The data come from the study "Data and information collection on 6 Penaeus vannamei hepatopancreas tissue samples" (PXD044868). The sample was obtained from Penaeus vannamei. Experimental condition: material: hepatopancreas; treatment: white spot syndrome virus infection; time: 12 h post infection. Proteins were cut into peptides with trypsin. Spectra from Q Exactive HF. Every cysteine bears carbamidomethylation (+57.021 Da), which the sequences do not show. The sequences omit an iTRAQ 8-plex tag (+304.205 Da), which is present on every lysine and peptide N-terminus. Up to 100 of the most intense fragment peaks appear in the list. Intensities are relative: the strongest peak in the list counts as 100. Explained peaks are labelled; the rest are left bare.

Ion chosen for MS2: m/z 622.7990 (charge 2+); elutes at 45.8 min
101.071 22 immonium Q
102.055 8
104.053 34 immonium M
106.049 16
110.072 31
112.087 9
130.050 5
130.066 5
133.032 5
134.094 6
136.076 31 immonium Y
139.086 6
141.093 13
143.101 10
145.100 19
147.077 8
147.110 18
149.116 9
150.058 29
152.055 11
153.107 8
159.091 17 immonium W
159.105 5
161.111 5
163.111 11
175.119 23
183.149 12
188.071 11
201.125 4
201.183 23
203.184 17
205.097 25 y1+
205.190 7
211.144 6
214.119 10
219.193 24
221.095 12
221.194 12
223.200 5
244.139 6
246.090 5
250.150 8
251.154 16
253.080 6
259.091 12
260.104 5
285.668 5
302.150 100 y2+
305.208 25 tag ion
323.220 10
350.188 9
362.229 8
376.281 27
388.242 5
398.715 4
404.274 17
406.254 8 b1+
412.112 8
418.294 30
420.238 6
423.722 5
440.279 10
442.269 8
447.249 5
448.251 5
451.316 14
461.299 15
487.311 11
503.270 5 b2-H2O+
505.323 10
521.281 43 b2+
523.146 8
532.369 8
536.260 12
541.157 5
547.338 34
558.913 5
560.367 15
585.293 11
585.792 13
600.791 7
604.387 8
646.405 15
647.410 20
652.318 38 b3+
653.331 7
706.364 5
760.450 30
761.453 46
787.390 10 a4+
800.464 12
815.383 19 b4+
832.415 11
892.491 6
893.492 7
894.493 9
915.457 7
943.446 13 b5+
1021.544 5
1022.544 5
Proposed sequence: TDMYQPW
Estimated confidence: firm, 98%
Modifications: only the fixed ones; Theoretical neutral mass: 1243.5850 Da; Error: -1.3 ppm; Matched intensity: 28%; Bonds covered: 6 of 6; Precursor neutral mass: 1243.583 Da; Termini: one end was not made by the enzyme; Order not shown by the fragments: none